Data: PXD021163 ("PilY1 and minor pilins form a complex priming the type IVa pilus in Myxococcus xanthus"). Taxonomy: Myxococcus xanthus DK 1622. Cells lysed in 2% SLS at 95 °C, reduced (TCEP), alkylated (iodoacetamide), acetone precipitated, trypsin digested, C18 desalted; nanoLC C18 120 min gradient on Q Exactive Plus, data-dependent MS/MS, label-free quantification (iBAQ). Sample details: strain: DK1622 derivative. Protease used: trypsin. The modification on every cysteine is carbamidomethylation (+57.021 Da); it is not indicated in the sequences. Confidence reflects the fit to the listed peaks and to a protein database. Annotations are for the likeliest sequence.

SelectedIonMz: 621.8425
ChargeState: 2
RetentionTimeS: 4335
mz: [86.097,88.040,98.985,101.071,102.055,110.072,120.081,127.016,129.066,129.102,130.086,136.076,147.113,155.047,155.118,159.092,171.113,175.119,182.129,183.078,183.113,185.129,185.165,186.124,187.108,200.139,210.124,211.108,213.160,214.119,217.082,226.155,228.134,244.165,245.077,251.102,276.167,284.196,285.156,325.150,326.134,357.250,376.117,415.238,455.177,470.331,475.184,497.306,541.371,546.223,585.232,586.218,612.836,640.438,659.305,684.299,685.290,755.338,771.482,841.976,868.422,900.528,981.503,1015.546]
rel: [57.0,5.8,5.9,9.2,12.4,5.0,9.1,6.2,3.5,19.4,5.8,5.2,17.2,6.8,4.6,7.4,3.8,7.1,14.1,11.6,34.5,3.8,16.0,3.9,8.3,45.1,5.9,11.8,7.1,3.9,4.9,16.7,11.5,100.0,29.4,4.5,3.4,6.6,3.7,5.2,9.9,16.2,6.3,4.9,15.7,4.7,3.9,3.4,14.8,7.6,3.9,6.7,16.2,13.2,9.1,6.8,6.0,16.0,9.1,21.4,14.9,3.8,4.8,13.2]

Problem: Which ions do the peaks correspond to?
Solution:
immonium L/I: 86.10
immonium D: 88.04
a1: 101.07
immonium E: 102.06
y1-H2O: 129.10
y1-NH3: 130.09
y1: 147.11
int VA: 171.11
int AL: 185.13
a2: 200.14
b2-H2O: 210.12
b2-NH3: 211.11
int DE-CO: 217.08
y2-H2O: 226.16
b2: 228.13
y2: 244.17
int DE: 245.08
int VAL: 284.20
b3-H2O: 325.15
b3-NH3: 326.13
y3: 357.25
int DEM: 376.12
int MVAL: 415.24
b4-NH3: 455.18
y4: 470.33
int VDEM: 475.18
y5: 541.37
b5-H2O: 585.23
b5-NH3: 586.22
precursor-H2O++: 612.84
y6: 640.44
b6-H2O: 684.30
b6-NH3: 685.29
b7-H2O: 755.34
y7: 771.48
b8-H2O: 868.42
y8: 900.53
b9-H2O: 981.50
y9: 1015.55

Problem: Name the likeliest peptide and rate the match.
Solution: QVDEMVALLPK
Assignment confidence: 0.99

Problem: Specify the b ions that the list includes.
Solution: b2.

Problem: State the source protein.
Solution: Agmatinase (MXAN_4431, Q1D421), residues 250 to 260.

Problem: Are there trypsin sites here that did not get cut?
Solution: Zero.

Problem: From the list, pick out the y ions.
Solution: y1, y2, y3, y4, y5, y6, y7, y8 and y9.